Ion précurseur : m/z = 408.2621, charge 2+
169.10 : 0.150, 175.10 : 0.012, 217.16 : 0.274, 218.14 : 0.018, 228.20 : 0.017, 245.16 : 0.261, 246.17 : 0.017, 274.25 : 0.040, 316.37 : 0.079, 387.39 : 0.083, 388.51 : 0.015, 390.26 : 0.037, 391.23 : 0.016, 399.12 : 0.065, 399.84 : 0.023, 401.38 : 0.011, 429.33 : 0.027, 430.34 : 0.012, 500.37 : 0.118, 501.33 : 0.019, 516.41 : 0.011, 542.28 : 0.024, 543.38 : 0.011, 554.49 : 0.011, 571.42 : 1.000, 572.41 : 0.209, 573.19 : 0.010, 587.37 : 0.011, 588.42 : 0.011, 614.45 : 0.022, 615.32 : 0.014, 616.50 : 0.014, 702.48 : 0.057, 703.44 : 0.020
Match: IMALLVR (prob. 99%)
Chemical formula: C37H70N10O8S
Monoisotopic mass: 814.5099 Da
Explained intensity: 82%
Bonds covered: 5 of 6
Residues the ladder does not order: V6-R7
Fragment matches:
y2 274.25
y3 387.39
y4 500.37
y5 571.42
y6 702.48
b2 245.16
b3 316.37
b4 429.33
b5 542.28
a2 217.16
y3 13C 388.51
y4 13C 501.33
b5 13C 543.38
y5 13C 572.41
y6 13C 703.44

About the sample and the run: Species in the dataset: Bathymodiolus thermophilus and Bathymodiolus azoricus. Digestion was done with trypsin. Fragment masses are of low resolution, good to about 0.5 m/z.